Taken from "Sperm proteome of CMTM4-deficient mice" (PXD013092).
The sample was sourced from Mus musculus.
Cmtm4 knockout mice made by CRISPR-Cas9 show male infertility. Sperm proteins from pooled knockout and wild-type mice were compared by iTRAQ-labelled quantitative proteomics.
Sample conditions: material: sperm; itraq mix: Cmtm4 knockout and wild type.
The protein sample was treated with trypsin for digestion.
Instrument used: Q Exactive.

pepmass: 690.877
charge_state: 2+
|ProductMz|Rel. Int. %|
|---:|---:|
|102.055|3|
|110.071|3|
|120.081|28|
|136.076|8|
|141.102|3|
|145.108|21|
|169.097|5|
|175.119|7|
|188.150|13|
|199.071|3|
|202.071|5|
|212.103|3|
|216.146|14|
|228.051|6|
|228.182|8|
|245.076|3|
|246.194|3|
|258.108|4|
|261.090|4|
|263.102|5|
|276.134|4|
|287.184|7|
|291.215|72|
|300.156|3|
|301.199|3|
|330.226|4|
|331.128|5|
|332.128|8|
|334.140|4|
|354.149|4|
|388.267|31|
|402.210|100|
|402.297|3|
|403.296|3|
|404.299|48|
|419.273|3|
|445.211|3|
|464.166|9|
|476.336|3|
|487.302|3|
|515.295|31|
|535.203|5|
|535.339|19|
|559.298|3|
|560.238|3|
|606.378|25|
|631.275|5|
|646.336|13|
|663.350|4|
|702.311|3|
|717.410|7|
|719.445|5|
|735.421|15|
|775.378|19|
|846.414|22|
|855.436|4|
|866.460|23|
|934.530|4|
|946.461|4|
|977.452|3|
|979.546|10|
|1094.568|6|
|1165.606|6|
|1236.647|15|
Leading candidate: [iTRAQ4plex]-AADIMEAMLK[iTRAQ4plex] (confidence 99%)
PTMs: an iTRAQ 4-plex tag on the N-terminus and an iTRAQ 4-plex tag on K10
Calculated mass: 1379.7396 Da
Share of listed intensity explained: 69%
Backbone bonds with an ion: 9 of 9
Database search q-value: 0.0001
Specificity: one end was not made by the enzyme
Explained peaks: 291.215 y1, 404.299 y2, 535.339 y3, 606.378 y4, 735.421 y5, 866.460 y6, 979.546 y7, 1094.568 y8, 1165.606 y9, 216.146 b1, 287.184 b2, 402.210 b3, 515.295 b4, 646.336 b5, 775.378 b6, 846.414 b7, 977.452 b8, 717.410 y5-H2O, 188.150 a1, 487.302 a4, 261.090 internal-ME, 300.156 internal-ADI, 332.128 internal-MEA, 445.211 internal-IMEA, 102.055 immonium E, 145.108 tag ion